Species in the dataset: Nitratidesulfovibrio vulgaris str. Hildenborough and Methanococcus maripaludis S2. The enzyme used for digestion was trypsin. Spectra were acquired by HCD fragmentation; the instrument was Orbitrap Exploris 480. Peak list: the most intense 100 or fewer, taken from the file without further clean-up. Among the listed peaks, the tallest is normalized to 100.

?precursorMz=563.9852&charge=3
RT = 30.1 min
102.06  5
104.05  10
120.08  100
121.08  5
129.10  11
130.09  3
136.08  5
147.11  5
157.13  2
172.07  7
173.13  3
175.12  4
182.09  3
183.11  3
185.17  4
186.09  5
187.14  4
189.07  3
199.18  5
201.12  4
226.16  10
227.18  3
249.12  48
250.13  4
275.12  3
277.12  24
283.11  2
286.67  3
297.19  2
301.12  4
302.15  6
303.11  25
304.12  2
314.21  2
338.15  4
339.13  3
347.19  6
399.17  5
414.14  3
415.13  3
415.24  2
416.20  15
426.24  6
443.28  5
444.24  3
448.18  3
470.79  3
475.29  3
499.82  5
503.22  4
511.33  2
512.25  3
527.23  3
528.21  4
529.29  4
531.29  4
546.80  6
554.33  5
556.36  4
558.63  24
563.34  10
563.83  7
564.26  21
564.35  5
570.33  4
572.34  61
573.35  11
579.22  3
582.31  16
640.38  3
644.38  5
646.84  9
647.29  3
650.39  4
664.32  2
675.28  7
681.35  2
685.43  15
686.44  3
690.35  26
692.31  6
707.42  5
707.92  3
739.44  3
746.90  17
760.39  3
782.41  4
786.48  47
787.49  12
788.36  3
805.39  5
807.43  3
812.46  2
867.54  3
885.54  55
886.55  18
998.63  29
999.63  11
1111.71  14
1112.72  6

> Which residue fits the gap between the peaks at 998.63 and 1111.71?
They sit 113.08 apart, and that matches leucine or isoleucine (L/I) (residue mass 113.08).

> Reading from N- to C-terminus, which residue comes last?
Lysine (K)

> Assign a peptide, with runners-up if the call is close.
* FENGMLIVTLPKAEK - secure, 99%

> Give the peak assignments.
147.11 = y1; 347.19 = y3; 475.29 = y4; 572.34 = y5; 286.67 = y5(2+); 685.43 = y6; 786.48 = y7; 885.54 = y8; 443.28 = y8(2+); 998.63 = y9; 499.82 = y9(2+); 1111.71 = y10; 556.36 = y10(2+); 650.39 = y12(2+); 707.42 = y13(2+); 277.12 = b2; 448.18 = b4; 579.22 = b5; 692.31 = b6; 805.39 = b7; 129.10 = y1-H2O; 130.09 = y1-NH3; 554.33 = y5-H2O; 675.28 = b6-NH3; 249.12 = a2; 664.32 = a6; 172.07 = int. NG; 173.13 = int. VT-CO; 183.11 = int. VT-H2O; 189.07 = int. GM; 199.18 = int. LI-CO; 201.12 = int. VT; 226.16 = int. PK; 227.18 = int. LI; 283.11 = int. ENG-H2O; 297.19 = int. PKA; 301.12 = int. ENG; 302.15 = int. GML; 303.11 = int. NGM; 314.21 = int. IVT; 415.24 = int. GMLI; 416.20 = int. NGML; 426.24 = int. PKAE; 102.06 = imm. E; 104.05 = imm. M; 120.08 = imm. F; 121.08 = imm. F M+1; 250.13 = a2 M+1; 304.12 = int. NGM M+1; 573.35 = y5 M+1; 707.92 = y13(2+) M+1; 886.55 = y8 M+1; 999.63 = y9 M+1; 1112.72 = y10 M+1